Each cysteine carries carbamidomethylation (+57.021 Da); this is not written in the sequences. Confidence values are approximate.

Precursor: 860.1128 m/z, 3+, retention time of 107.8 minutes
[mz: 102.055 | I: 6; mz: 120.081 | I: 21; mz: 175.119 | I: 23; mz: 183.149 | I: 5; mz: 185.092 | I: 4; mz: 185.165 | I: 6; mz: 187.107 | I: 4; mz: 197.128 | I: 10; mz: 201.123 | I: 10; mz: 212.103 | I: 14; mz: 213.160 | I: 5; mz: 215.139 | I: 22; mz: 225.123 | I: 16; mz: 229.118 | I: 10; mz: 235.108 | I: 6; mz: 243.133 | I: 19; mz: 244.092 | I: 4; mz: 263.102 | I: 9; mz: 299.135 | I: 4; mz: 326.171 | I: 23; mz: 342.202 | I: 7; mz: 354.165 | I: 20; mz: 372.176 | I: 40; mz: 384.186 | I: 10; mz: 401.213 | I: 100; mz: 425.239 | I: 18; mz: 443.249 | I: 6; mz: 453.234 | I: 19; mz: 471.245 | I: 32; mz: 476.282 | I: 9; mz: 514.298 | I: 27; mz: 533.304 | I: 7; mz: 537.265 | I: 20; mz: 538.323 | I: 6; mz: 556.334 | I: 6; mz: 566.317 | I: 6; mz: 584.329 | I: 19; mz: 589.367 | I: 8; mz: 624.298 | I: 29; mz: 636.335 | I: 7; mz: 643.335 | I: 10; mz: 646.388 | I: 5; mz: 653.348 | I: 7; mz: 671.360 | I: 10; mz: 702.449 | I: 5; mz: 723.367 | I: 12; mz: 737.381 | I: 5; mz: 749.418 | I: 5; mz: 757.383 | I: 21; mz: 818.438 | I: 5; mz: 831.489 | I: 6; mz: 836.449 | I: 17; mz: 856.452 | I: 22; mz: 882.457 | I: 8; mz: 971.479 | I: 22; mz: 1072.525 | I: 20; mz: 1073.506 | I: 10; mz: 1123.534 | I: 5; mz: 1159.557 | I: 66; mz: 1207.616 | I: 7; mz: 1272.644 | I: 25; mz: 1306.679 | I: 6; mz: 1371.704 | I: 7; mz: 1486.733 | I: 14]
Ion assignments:
102.055: a1
175.119: y1
185.092: internal SP
185.165: internal VI-CO
201.123: internal IS
212.103: internal PN
213.160: internal VI
215.139: a2
225.123: b2-H2O
229.118: internal EV
243.133: b2
244.092: internal NE
299.135: internal SPN
326.171: internal PLD
342.202: internal LEV
354.165: b3-H2O
372.176: b3
384.186: y3-NH3
401.213: y3
425.239: internal PLDV
443.249: a4
453.234: b4-H2O
471.245: b4
514.298: y4
537.265: internal PNPLD
538.323: internal PLDVI
556.334: a5
566.317: b5-H2O
584.329: b5
636.335: internal PNPLDV
643.335: y5
653.348: b6-H2O
671.360: b6
757.383: y6
856.452: y7
882.457: b8
971.479: y8
1072.525: y9
1159.557: y10
1207.616: b11
1272.644: y11
1306.679: b12
1371.704: y12
1486.733: y13
Peptide: ELEVISPNPLDVISTN[Deamidated]VNEIPER, probability 99%
Modifications: deamidation on N16 | Error: -0.3 ppm | Intensity explained: 80% | Bond coverage: 18 of 22 | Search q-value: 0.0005 | Precursor neutral mass: 2577.317 Da | Order not shown by the fragments: E1-L2, P7-N8, P9-L10, P21-E22

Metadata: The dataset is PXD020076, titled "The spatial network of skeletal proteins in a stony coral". The sample comes from Stylophora pistillata. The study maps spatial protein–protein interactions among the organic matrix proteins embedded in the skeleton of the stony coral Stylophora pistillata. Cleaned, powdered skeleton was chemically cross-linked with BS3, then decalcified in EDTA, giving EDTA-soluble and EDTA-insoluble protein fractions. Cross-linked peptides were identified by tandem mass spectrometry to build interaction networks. Sample details: material: skeleton (cleaned skeletal powder); treatment: BS3 cross-linking; extract: EDTA-insoluble skeletal organic matrix. Protease: trypsin. The peptides were measured on Q Exactive HF.